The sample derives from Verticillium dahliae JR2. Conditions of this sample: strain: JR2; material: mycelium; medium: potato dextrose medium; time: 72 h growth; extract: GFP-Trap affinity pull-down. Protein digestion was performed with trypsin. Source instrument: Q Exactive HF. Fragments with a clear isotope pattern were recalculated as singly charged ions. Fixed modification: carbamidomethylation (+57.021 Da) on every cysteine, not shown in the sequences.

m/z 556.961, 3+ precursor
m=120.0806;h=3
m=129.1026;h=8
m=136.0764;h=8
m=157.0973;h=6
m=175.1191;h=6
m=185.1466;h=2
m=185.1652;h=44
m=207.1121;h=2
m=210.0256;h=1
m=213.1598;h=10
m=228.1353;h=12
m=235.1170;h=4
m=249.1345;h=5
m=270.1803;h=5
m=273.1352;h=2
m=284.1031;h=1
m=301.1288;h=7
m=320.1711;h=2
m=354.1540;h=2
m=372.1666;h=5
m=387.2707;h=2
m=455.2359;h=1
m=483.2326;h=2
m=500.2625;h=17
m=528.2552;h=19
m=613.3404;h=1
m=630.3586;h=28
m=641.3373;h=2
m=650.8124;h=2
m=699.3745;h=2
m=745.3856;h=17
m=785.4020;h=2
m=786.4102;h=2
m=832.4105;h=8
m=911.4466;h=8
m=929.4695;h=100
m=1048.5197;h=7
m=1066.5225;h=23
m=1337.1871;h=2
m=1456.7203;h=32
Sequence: VIGVAYHPSN[Deamidated]NELVR, probability 98%
Mods: deamidation on N10 | Calculated mass: 1667.8631 Da | Explained intensity: 84% | Stretches of unproven order: A5-Y6, N11-E12, L13-V14
Annotation: 175.1191 is y1, 387.2707 is y3, 630.3586 is y5, 745.3856 is y6, 832.4105 is y7, 929.4695 is y8, 1066.5225 is y9, 650.8124 is y11^2, 1456.7203 is y13, 785.4020 is y14^2, 213.1598 is b2, 270.1803 is b3, 613.3404 is y5-17, 911.4466 is y8-18, 1048.5197 is y9-18, 185.1652 is a2, 129.1026 is int(GV-28), 157.0973 is int(GV), 228.1353 is int(GVA), 235.1170 is int(HP), 273.1352 is int(YH-28), 301.1288 is int(YH), 372.1666 is int(AYH), 136.0764 is imm Y